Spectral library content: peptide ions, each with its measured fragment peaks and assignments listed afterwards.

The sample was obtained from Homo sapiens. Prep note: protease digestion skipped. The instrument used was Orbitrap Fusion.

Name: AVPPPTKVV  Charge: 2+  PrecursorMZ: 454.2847
98.0597 4; 113.0710 2; 118.0860 5 y1; 126.0545 5; 129.1019 13; 130.0859 2; 141.0656 2; 143.1176 12 a2; 145.0969 2; 147.1128 2;
159.0763 2; 167.1179 3 internal PP-CO; 171.1128 2 b2; 173.0922 1; 173.4779 1; 195.1127 4 internal PP; 199.1073 2 internal PT; 217.1548 3 y2; 226.1183 2; 230.1499 2 internal TK;
244.1292 4; 248.1689 2; 261.1566 5; 262.1406 1; 271.1713 1; 296.1610 2 internal PPT; 297.7025 2; 301.6867 4; 319.6976 2; 327.2030 7 internal PTK;
345.2489 2 y3; 357.2133 1; 399.2242 1; 408.2605 4; 410.2412 2; 416.2511 7; 424.2558 14 internal PPTK; 426.2722 11 internal PTKV; 444.2800 1; 484.9404 1;
495.3299 2; 505.3147 7; 521.3084 13 internal PPPTK; 523.3240 7 internal PPTKV; 525.3389 2 y5-H2O; 531.2779 2; 541.3340 5; 543.3504 23 y5; 592.3832 4; 602.3143 3;
602.3663 5; 620.3772 12 internal PPPTKV; 622.3939 2 y6-H2O; 638.3878 3; 640.4033 100 y6; 647.8486 1; 654.3796 1; 673.3522 10; 719.4391 1 y7-H2O; 726.0083 1;
737.4565 37 y7; 769.4128 1; 786.4363 3; 795.1777 1
P(correct): 99%

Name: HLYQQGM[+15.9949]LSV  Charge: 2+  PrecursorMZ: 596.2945
110.0695 27 H immonium; 111.9312 2; 115.9561 2; 118.0860 6 y1; 120.0802 5; 124.8196 2; 125.7719 2; 129.1015 5; 136.0751 2 Y immonium; 155.6095 3;
156.9688 3; 159.1123 7; 173.1275 3 internal LS-CO; 173.4790 3; 173.4881 4; 187.1066 3 y2-H2O; 188.2726 3; 190.2021 3; 201.1228 5 internal LS; 205.0641 7 internal GM[+15.9949];
205.1181 18 y2; 223.1550 10 a2; 224.2019 3; 233.1314 3; 240.0951 5; 251.1501 19 b2; 267.5852 3; 299.0606 4; 303.1459 4; 323.2681 4;
335.6694 7 b5^2; 349.2143 4; 355.0684 4; 355.6678 5 b6-NH3^2; 358.0678 13; 389.1671 4; 396.2027 7 b3-H2O; 414.2119 7 b3; 448.2439 6; 496.7490 9;
500.2406 4; 542.2725 12 b4; 547.3181 5; 559.2976 5; 599.1154 5; 628.3054 19; 670.3312 12 b5; 711.1349 13; 713.1268 17; 727.3522 100 b6;
782.3970 6; 810.3871 13 b7-CH4SO; 856.3821 6 b7-H2O; 873.3701 10; 874.3878 45 b7; 890.4000 81; 987.4753 6 b8; 1072.9783 6
P(correct): 99%

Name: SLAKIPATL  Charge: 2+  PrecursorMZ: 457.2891
110.0709 6; 128.1068 2; 129.1019 30; 132.1016 24 y1; 136.0755 3; 141.1019 5 internal PA-CO; 143.1179 3; 157.1330 4; 169.0971 7 internal PA; 173.0921 4 internal AT;
173.1282 100 a2; 173.4784 4; 173.4879 6; 183.0758 2; 187.1440 5; 200.1031 2; 200.1392 17 internal AK; 201.1232 16 b2; 215.1390 9 y2-H2O; 229.1547 9;
233.1496 25 y2; 242.1850 3 internal KI; 252.1345 3 internal PAT-H2O; 260.1974 3; 270.1447 15 internal PAT; 270.1817 3; 272.1611 6 b3; 276.0543 2; 286.1757 5 y3-H2O; 295.2122 5;
313.2240 7 internal LAK; 315.1659 6; 338.1858 3; 343.1611 3; 353.2181 3; 368.6540 5; 369.4968 3; 383.2292 35 b4-NH3; 395.5867 3; 398.2421 5;
400.2561 9 b4; 401.2398 33 y4; 404.8657 3; 413.4830 3; 426.1995 4; 428.2509 3; 469.2763 4; 470.2349 3; 481.3115 6; 485.3449 5 a5;
495.3304 12 b5-H2O; 503.2930 5; 513.3403 29 b5; 564.3494 4; 568.3451 14; 570.2109 4; 572.3037 5; 582.1566 4; 584.3167 6; 612.3861 4;
669.3963 8; 681.4308 8 b7; 683.3837 5; 713.4554 7 y7
P(correct): 99%